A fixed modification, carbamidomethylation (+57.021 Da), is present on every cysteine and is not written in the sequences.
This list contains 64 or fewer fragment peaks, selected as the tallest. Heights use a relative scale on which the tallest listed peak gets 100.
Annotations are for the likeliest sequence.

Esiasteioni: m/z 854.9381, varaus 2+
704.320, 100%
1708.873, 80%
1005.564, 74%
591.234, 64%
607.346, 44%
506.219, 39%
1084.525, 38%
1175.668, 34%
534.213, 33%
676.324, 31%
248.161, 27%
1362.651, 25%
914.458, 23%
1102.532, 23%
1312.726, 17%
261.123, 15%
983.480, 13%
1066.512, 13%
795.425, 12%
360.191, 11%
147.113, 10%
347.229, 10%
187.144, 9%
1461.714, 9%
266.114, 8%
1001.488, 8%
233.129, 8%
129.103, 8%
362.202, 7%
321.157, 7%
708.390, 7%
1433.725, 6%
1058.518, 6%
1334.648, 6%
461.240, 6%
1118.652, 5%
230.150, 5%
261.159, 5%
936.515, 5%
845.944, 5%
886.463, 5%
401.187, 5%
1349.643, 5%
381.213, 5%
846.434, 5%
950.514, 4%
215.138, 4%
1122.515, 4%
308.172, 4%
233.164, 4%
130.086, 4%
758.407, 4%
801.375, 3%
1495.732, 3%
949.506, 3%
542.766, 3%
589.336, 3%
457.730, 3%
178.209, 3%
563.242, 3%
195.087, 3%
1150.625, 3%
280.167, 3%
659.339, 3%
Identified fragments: y1-H2O (129.103), y1-NH3 (130.086), y1 (147.113), int(HG) (195.087), y2-H2O (230.150), int(PY-CO) (233.129), y2 (248.161), int(PY) (261.123), b3 (266.114), int(HGL) (308.172), y3 (347.229), int(PYV) (360.191), b8++ (401.187), b9++ (457.730), int(TPYV) (461.240), a5 (506.219), b5 (534.213), b11-H2O++ (542.766), a6 (563.242), y5-H2O (589.336), b6 (591.234), y5 (607.346), int(PISTPY) (659.339), a7 (676.324), b7 (704.320), y6 (708.390), y7 (795.425), b8 (801.375), prec-NH3++ (846.434), a9 (886.463), b9 (914.458), b10-H2O (983.480), b10 (1001.488), y9 (1005.564), b11-H2O (1084.525), b11 (1102.532), y10 (1118.652), y11 (1175.668), y12 (1312.726), a13 (1334.648), b13 (1362.651), a14 (1433.725), b14 (1461.714), prec (1708.873)
Putative peptide: [Gln->pyro-Glu]-QGPMHGLPISTPYVTK
Confidence: confident
Elemental formula: C78H121N19O22S; Calculated monoisotopic mass: 1707.8654 Da; Cleavages seen: 12 of 15

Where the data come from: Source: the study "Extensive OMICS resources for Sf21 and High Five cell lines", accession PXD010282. Organisms in this study: Spodoptera frugiperda and Trichoplusia ni. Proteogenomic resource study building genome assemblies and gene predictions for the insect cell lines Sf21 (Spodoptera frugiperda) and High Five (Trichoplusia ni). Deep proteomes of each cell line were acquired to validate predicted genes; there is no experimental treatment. Peptides were produced with trypsin as the protease. These are deconvoluted peaks, so an ion of higher charge, the precursor included, can appear at its 1+ m/z.